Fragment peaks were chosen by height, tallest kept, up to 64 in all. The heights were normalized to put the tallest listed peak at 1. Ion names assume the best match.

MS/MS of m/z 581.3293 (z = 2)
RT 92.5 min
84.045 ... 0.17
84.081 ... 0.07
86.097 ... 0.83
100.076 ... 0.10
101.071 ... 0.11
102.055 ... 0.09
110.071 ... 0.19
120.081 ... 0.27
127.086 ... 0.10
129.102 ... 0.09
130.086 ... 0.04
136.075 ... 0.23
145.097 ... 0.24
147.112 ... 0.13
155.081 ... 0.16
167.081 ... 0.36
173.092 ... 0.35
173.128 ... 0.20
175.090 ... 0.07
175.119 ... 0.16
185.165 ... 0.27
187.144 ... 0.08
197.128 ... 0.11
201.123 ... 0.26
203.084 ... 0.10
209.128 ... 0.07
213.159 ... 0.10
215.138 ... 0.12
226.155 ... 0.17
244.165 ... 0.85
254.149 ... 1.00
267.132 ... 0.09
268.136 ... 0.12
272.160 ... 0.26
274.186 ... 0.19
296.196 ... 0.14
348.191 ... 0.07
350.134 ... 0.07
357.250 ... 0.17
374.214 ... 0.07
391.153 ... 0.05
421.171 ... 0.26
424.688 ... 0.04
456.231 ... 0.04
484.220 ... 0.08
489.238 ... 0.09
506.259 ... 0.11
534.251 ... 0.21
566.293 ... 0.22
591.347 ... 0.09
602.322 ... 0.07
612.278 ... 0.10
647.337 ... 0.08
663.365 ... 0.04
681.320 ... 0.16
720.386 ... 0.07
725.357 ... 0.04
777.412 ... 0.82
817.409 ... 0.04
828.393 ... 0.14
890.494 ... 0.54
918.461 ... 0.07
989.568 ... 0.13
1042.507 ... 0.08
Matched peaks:
y1+: 147.112
y2+: 244.165
y3+: 357.250
y5+: 591.347
y6+: 720.386
y7+: 777.412
y8+: 890.494
y9+: 989.568
b2+: 173.092
b3+: 272.160
y1-H2O+: 129.102
y1-NH3+: 130.086
y2-H2O+: 226.155
b2-H2O+: 155.081
b3-H2O+: 254.149
a2+: 145.097
internal TV-CO: 173.128
internal VL-CO: 185.165
internal TV: 201.123
internal VL: 213.159
internal YAL: 348.191
internal GEY: 350.134
internal GEYA: 421.171
immonium E-H2O: 84.045
immonium K-NH3: 84.081
immonium L/I: 86.097
immonium E: 102.055
immonium Y: 136.075
Suggested sequence: ATVLGEYALPK
Estimated confidence: very strong
Could also be: none in contention
PTMs: none; Mass error: -0.1 ppm; Intensity explained: 65%; Bonds covered: 8 of 10; Protein match: 1,25-dihydroxyvitamin D(3) 24-hydroxylase, mitochondrial (CYP24A1, Q07973); Location: 401-411; Organism: Homo sapiens

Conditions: The sample is from Homo sapiens. Conditions of this sample: material: cultured cells; medium: RPMI 1640 with 10% fetal calf serum. The proteins were cleaved with trypsin. Frag. method: HCD.